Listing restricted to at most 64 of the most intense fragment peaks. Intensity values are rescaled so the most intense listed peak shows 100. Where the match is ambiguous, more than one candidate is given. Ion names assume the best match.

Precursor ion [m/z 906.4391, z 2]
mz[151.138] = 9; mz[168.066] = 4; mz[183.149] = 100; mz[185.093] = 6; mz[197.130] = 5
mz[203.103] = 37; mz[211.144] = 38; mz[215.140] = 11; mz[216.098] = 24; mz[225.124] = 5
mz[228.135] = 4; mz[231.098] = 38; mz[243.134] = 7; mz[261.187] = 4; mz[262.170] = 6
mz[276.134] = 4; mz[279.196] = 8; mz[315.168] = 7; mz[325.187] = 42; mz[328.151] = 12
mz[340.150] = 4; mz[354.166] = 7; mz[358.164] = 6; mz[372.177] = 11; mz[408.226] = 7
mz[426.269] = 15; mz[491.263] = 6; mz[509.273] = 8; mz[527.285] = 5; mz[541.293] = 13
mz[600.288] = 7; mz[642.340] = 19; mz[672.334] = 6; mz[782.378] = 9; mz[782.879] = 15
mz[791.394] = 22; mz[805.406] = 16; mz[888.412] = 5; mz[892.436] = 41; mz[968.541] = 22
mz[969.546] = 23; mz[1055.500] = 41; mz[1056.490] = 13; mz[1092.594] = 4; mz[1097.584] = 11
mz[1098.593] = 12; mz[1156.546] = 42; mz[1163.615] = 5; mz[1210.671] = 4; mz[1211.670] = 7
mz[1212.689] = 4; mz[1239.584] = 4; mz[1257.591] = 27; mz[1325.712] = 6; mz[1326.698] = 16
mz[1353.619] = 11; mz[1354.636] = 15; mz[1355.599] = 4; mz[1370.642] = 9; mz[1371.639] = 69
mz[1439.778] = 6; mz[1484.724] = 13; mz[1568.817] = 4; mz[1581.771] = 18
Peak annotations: 151.138 y1 +K(+4.03) | 279.196 y2 +Q | 426.269 y3 +F | 541.293 y4 +D | 642.340 y5 +T | 805.406 y6 +Y | 892.436 y7 +S | 1055.500 y8 +Y | 1156.546 y9 +T | 1257.591 y10 +T | 1371.639 y11 +N | 1484.724 y12 +I | 1581.771 y13 +P | 791.394 y13^2+ | 231.098 b2 +TE | 328.151 b3 +P | 261.187 y2-H2O | 262.170 y2-NH3 | 1239.584 y10-H2O | 1353.619 y11-H2O | 782.879 y13-NH3^2+ | 203.103 a2 | 183.149 int(PI-CO) | 211.144 int(PI) | 216.098 int(NT) | 228.135 int(IN) | 276.134 int(FQ) | 325.187 int(PIN) | 527.285 int(PINTT)
Sequence: TEPINTTYSYTDFQK(+4.03) (firm, 99%)
Molecular formula: C81H114[2H]4N18O29; Precursor error: +4.0 ppm; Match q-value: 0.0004; Protein match: DDB1- and CUL4-associated factor 16 (DCAF16, Q9NXF7); Location: 192-206; Protein's organism: Homo sapiens

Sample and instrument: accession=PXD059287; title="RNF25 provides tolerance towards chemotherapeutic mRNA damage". Biological source: Homo sapiens. The sample: strain: HAP1; material: cells; dose: 5 µM; time: 4 hours; extract: diGly (ubiquitin remnant) peptide enrichment. Digestion was done with trypsin. Instrument and fragmentation method: Q Exactive Plus, HCD.